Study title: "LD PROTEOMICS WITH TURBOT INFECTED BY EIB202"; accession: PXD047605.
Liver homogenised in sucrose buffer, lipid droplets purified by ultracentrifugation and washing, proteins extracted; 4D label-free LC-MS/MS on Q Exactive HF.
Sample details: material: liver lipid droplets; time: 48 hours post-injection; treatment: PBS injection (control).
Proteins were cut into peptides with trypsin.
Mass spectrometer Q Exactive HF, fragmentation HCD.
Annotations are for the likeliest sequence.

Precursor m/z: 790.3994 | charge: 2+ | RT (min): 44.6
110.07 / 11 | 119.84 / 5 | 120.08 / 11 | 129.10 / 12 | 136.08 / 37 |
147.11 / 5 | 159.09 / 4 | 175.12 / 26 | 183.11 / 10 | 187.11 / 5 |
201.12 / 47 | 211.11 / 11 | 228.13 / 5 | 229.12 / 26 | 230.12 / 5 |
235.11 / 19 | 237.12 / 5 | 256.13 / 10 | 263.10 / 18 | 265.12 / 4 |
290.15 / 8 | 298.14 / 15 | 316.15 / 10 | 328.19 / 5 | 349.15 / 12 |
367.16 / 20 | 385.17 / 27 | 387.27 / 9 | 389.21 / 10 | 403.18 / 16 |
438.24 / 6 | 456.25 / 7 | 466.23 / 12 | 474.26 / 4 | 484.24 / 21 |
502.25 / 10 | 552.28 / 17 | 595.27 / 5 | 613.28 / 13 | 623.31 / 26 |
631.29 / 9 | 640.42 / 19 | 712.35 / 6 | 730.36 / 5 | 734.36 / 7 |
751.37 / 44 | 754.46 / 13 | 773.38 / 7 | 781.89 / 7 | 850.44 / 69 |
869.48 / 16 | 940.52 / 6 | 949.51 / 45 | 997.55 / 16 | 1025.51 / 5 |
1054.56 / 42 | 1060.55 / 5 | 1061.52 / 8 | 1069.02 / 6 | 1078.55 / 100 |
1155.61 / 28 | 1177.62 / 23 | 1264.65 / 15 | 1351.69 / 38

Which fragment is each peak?
mz,ion
136.08,imm. Y
175.12,y1
187.11,int(VS)
201.12,a2
211.11,b2-H2O
228.13,int(VQ)
229.12,b2
235.11,int(AY)
290.15,y2
298.14,b3-H2O
316.15,b3
328.19,int(VEV)
385.17,b4-H2O
389.21,y3
403.18,b4
456.25,int(EVVQ)
474.26,a5
484.24,b5-H2O
502.25,b5
552.28,y4
613.28,b6-H2O
623.31,y5
631.29,b6
712.35,b7-H2O
730.36,b7
751.37,y6
781.89,p-NH3++
850.44,y7
949.51,y8
1060.55,y9-H2O
1061.52,y9-NH3
1078.55,y9
1177.62,y10
1264.65,y11
1351.69,y12

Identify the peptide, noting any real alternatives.
EVSSVEVVQAYVDR
Confidence in the match: 99%
Looks chimeric with: DFYTGGADNPGVLVR/2 at m/z 790.89, with b2 263.10, y3 387.27, y6 640.42, y7 754.46, y8 869.48, y9 940.52, y10 997.55, y11 1054.56, y12 1155.61